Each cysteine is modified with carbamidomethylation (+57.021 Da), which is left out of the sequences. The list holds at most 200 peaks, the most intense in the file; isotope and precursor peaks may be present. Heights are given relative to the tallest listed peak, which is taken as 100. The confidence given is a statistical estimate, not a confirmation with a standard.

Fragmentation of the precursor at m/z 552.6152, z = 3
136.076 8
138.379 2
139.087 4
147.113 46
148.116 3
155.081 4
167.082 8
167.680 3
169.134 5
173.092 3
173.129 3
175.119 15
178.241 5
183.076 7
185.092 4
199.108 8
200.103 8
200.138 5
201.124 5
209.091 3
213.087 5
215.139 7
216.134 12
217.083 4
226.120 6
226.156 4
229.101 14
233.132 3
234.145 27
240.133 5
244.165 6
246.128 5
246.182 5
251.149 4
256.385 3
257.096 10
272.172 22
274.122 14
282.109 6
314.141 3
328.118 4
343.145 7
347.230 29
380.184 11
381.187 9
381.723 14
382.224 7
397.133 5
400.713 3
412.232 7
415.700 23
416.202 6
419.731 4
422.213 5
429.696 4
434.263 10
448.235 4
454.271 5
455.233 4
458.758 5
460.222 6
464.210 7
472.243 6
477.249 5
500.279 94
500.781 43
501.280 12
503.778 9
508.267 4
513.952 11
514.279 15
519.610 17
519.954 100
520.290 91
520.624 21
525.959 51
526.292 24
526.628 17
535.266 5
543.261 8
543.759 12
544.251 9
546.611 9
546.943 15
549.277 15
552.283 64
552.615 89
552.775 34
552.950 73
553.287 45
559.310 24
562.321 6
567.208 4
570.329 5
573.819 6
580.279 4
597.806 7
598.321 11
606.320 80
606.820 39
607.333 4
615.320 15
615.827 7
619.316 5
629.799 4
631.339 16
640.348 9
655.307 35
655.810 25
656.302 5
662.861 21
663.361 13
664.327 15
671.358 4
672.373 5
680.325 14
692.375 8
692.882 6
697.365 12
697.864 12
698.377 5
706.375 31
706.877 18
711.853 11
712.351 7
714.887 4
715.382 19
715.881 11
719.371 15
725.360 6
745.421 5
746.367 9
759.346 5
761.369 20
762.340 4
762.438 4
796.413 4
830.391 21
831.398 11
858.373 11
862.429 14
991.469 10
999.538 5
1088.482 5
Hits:
1) GPTRPPRPGT(+79.97)PDLSK 99%
Modified residues: phosphorylation on T10
Theoretical neutral mass: 1654.8192 Da
Precursor mass error: +2.7 ppm
Backbone bonds with an ion: 8 of 14
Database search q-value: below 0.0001
From protein: WD repeat-containing protein 7 (Wdr7, Q920I9)
Taxon: Mus musculus
Stretches of unproven order: G1-P2, T3-R4, P5-R7, P8-G9, P11-D12
Peak identities: 519.95 parent-H3PO4+++, 500.28 b10-H3PO4++, 520.29 parent-H3PO4+++ M+1, 552.62 parent+++, 606.32 b12-H3PO4++, 552.95 parent+++ M+1, 147.11 y1, 553.29 parent+++ M+2, 500.78 b10-H3PO4++ M+1, 606.82 b12-H3PO4++ M+1, 655.31 b12++, 706.38 b14-H3PO4++, 347.23 y3, 234.15 y2, 655.81 b12++ M+1, 559.31 y5, 520.62 parent-H3PO4+++ M+2, 662.86 b13-H3PO4++, 706.88 b14-H3PO4++ M+1, 546.94 parent-NH3+++, 381.72 b7++, 663.36 b13-H3PO4++ M+1, 501.28 b10-H3PO4++ M+2, 216.13 y2-H2O, 711.85 b13++, 546.61 parent-H2O+++, 746.37 b14-H2O++, 199.11 internal PT, 712.35 b13++ M+1, 412.23 b4, 382.22 b7++ M+1, 573.82 y11-H3PO4++, 201.12 internal LS, 213.09 internal PD, 458.76 b9++, 762.44 b7, 185.09 internal PD-CO, 155.08 b2, 173.13 internal LS-CO, 148.12 y1 M+1

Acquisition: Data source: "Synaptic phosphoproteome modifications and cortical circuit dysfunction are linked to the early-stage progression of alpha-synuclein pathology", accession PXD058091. Sample source (organism): Mus musculus. Proteins were cut into peptides with trypsin. For these measurements the instrument was Orbitrap Fusion Lumos and fragmentation was done by HCD.